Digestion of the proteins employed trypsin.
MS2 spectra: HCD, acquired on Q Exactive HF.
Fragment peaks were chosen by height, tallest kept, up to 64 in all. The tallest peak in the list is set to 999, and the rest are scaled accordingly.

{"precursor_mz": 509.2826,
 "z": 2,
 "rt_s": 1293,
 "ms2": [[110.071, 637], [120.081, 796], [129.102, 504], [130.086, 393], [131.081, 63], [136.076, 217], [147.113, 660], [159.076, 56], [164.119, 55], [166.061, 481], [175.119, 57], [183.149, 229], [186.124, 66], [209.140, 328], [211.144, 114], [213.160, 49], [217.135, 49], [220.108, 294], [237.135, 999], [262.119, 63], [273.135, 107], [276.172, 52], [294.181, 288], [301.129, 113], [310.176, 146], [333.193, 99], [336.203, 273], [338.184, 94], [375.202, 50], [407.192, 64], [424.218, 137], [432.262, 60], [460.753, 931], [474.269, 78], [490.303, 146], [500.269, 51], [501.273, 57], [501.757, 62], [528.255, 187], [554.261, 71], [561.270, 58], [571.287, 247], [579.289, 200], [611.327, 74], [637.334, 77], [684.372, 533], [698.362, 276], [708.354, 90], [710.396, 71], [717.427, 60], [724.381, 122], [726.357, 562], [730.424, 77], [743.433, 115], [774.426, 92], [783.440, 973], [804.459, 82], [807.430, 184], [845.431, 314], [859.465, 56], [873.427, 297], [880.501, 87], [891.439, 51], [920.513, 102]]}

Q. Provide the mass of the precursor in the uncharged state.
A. Multiplying (m/z − 1.00728) by 2 gives a neutral mass of 1016.551 Da.

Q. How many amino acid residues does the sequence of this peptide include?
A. The peptide has 8 residues.

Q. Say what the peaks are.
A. 147.113 is y1 | 294.181 is y2 | 490.303 is y4 | 717.427 is y6 | 880.501 is y7 | 301.129 is b2 | 528.255 is b4 | 724.381 is b6 | 129.102 is y1-H2O | 130.086 is y1-NH3 | 276.172 is y2-H2O | 273.135 is a2 | 500.269 is prec-H2O^2 | 110.071 is imm(H) | 120.081 is imm(F) | 136.076 is imm(Y)

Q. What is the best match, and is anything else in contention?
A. HYQVPVFK, 0.90

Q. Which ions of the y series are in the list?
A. y1, y2, y4, y6 and y7.